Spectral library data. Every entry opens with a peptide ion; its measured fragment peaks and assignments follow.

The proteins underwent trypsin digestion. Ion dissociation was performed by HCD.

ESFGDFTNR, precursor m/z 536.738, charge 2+
110.071 28
112.088 17 [immonium R-17]
120.081 999 [immonium F]
126.055 60
129.102 58
130.087 24
136.076 32
144.066 15
147.113 36
158.093 20 [y(1)-17]
171.077 87
173.129 14
175.120 119 [y(1)]
177.103 24 [int. FG-28]
181.062 35
183.150 23
187.144 11
189.087 95 [a(2)]
199.072 99 [b(2)-18]
201.124 24
202.084 25
205.098 37 [int. FG]
207.114 93 [int. SF-28]
213.088 12
215.140 10
217.082 50 [b(2)]
235.108 33 [int. SF]
255.110 12
272.137 46 [y(2)-17]
284.124 11
289.163 61 [y(2)]
300.135 41
318.146 19 [y(5)-17^2+]
320.125 77 [int. FGD]
328.130 31
346.140 40 [b(3)-18]
356.159 12
373.184 21 [y(3)-17]
390.210 141 [y(3)]
402.235 14
403.159 24 [b(4)-18]
421.176 11 [b(4)]
429.214 12
472.185 13
493.252 11
518.192 12 [b(5)-18]
519.272 22 [y(4)-18]
520.252 30 [y(4)-17]
634.294 13 [y(5)-18]
635.287 19
652.306 161 [y(5)]
662.352 31
688.337 12
691.318 39 [y(6)-18]
692.309 34 [y(6)-17]
709.328 531 [y(6)]
715.351 11
759.442 23
838.382 12 [y(7)-18]
856.396 155 [y(7)]
859.458 22
943.430 33 [y(8)]
960.507 11
Certainty: 0.99

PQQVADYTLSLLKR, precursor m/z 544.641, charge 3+
110.072 169
115.087 124
116.071 162
120.081 999
129.066 266
129.102 405
130.066 131
130.087 112
132.081 213
136.076 659 [immonium Y]
143.082 123
147.113 232
159.092 420
161.092 248
173.129 169
175.119 408 [y(1)]
183.114 90
187.088 152
189.088 146
199.109 88
199.180 176
200.141 86 [y(3)-17^2+]
201.123 203
215.140 94
219.150 142
226.120 149 [b(2)]
227.103 75
227.176 130
228.135 91
247.145 80
260.140 461
275.209 95
284.162 91
288.135 164
354.180 162 [b(3)]
402.705 79
416.298 77 [y(3)]
448.561 133
453.246 131 [b(4)]
497.311 97 [y(8)^2+]
501.776 266
529.382 151 [y(4)]
541.284 87
550.774 89
559.294 167
616.414 521 [y(5)]
623.808 125
639.309 187 [b(6)]
642.323 115
663.330 94
663.834 142
664.324 89
672.336 645
681.357 74
727.459 97
729.503 243 [y(6)]
752.397 176
830.544 156 [y(7)]
860.472 75
874.426 81
899.458 152
974.518 95
1086.538 158
1179.680 122 [y(10)]
Certainty: 0.99

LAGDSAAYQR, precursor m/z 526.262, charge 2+
110.072 130
117.546 39
120.082 89
129.066 61 [int. AG]
129.103 150
136.076 128 [immonium Y]
139.241 53
145.098 57
147.113 116
155.236 47
157.134 671 [a(2)]
158.092 64 [y(1)-17]
173.093 72
173.130 64
175.119 356 [y(1)]
185.129 368 [b(2)]
198.450 42
201.124 87
225.764 68
244.094 70 [int. AGD]
276.163 57
286.151 67 [y(2)-17]
384.155 50
416.711 49
466.242 107 [y(3)]
518.775 50
537.277 210 [y(4)]
608.318 192 [y(5)]
648.310 49
678.332 78
695.348 559 [y(6)]
749.368 63
810.386 103
834.430 57
850.411 122
867.399 999 [y(8)]
920.442 65
937.459 55
938.435 577 [y(9)]
Certainty: 0.99

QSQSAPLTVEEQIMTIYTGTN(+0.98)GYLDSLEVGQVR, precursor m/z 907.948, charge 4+
120.081 108
136.076 648 [immonium Y]
173.129 118 [int. TV-28]
175.119 333 [y(1)]
187.145 113 [int. LT-28]
201.124 118 [int. TV]
215.085 88
215.139 103 [int. LT]
216.099 124 [b(2)]
229.118 113 [int. VE]
237.123 82 [int. YT-28]
240.099 104 [int. EQ-18]
241.081 101 [int. EE-18]
249.160 84
258.110 99 [int. EQ]
259.092 98 [int. EE]
265.119 113 [int. YT]
274.188 149 [y(2)]
294.181 90
309.120 87
327.128 94 [b(3)-17]
328.171 185 [int. IMT-18]
346.181 86 [int. IMT]
369.141 114 [int. EEQ-18]
387.150 157 [int. EEQ]
396.151 230
402.247 105 [y(3)]
414.163 105 [b(4)-17]
447.739 202
459.269 899 [y(4)]
466.204 105
467.191 239
484.215 339 [b(5)-18]
485.209 134
486.221 88 [int. VEEQ]
502.227 420 [b(5)]
521.266 112
540.307 146 [int. PLTVE]
558.338 752 [y(5)]
577.223 90
669.355 185
687.380 961 [y(6)]
706.357 109
712.371 156 [b(7)]
795.401 188 [b(8)-18]
796.395 138
797.407 308
800.466 304 [y(7)]
813.406 227 [b(8)]
877.447 85
887.498 681 [y(8)]
894.472 155 [b(9)-18]
910.492 180
912.484 199 [b(9)]
1002.523 999 [y(9)]
1041.526 193 [b(10)]
1115.608 526 [y(10)]
1124.566 205
1278.673 177 [y(11)]
1280.631 113
1298.615 178
1335.695 180 [y(12)]
1450.727 260 [y(13)]
1608.789 165 [y(15)]
Certainty: 0.98

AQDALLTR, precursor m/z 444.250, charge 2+
110.071 154
112.087 29 [immonium R-17]
115.087 24
120.081 65
129.103 146
130.087 43
136.076 62
147.113 59
155.082 47
157.134 27 [int. AL-28]
158.093 47 [y(1)-17]
159.078 33 [int. DA-28]
166.050 147
172.108 50 [a(2)]
173.129 27
175.119 266 [y(1)]
183.077 310 [b(2)-17]
185.129 20 [int. AL]
185.164 43
187.072 54 [int. DA]
187.144 29 [int. LT-28]
195.041 31
199.182 36
200.103 258 [b(2)]
215.140 49 [int. LT]
225.780 22
227.067 25
244.093 57 [int. QD]
258.149 20
259.141 84 [y(2)-17]
276.167 121 [y(2)]
298.104 56 [b(3)-17]
300.156 112 [int. DAL]
315.131 107 [b(3)]
315.180 84
322.187 36
332.135 26
372.226 61 [y(3)-17]
383.194 25
389.251 229 [y(3)]
399.728 145 [y(7)-18^2+]
403.212 21
411.189 20
412.216 81
416.299 31
427.225 29
435.272 23
468.290 30
492.293 131
502.336 196 [y(4)]
526.299 61
531.327 21
532.295 23
573.373 428 [y(5)]
604.307 23
625.365 21
629.358 32
630.386 28
670.391 26 [y(6)-18]
671.379 29 [y(6)-17]
674.380 21
688.400 999 [y(6)]
776.359 19
799.432 280 [y(7)-17]
Certainty: 0.99